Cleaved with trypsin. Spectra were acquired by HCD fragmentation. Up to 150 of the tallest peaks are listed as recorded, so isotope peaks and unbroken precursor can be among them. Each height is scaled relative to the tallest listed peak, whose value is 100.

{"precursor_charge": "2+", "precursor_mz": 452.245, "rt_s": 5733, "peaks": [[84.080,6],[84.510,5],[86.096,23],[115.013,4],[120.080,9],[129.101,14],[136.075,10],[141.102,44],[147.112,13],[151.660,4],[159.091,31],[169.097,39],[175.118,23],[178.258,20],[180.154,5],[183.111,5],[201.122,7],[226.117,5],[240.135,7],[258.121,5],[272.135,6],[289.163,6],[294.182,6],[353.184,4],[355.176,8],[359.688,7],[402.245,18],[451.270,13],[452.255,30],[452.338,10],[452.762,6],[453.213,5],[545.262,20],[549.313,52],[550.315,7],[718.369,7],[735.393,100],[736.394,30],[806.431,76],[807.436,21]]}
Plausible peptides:
  PAWFLNR: confident, 99%
Elemental formula: C44H62N12O9
Calculated mass: 902.4763 Da
Matched intensity: 72%
Bond coverage: 6 of 6
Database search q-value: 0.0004
Peptide ends: one end was not made by the enzyme
Ion assignments:
ion	m/z
imm. L/I	86.096
imm. F	120.080
a2	141.102
imm. W	159.091
b2	169.097
y1	175.118
internal AW	258.121
y2-17	272.135
y2	289.163
b3	355.176
y5-17^2	359.688
y3	402.245
y4	549.313
y4 M+1	550.315
y5-17	718.369
y5	735.393
y5 M+1	736.394
y6	806.431
y6 M+1	807.436